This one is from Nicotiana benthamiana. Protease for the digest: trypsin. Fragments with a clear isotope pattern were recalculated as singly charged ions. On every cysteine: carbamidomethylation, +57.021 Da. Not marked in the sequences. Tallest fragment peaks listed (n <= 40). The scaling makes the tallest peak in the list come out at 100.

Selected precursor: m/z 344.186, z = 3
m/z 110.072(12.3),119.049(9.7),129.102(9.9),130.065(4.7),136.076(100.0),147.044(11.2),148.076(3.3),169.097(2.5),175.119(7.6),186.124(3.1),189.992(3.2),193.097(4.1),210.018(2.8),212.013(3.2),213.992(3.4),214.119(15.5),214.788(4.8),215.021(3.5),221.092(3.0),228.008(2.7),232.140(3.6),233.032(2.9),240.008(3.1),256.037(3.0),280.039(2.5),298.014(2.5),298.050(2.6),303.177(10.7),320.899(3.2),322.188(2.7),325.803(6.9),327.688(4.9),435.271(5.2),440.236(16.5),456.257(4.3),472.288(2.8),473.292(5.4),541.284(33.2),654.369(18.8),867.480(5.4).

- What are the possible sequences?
  YGGVLTHAGR (confidence 99%)

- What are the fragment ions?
  y1 = 175.12, y2 = 232.14, y3 = 303.18, y4 = 440.24, y5 = 541.28, y6 = 654.37, y6²⁺ = 327.69, y9 = 867.48, b2 = 221.09, a2 = 193.10, int GGV = 214.12, immonium H = 110.07, immonium Y = 136.08

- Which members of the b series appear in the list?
  b2.

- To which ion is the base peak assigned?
  m/z 136.076, ion immonium Y, the immonium ion of tyrosine.

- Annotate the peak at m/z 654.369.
  The ion observed at m/z 654.369 is y6. It represents the last 6 residues (LTHAGR), charge 1+.

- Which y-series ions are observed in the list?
  y1, y2, y3, y4, y5, y6 and y9.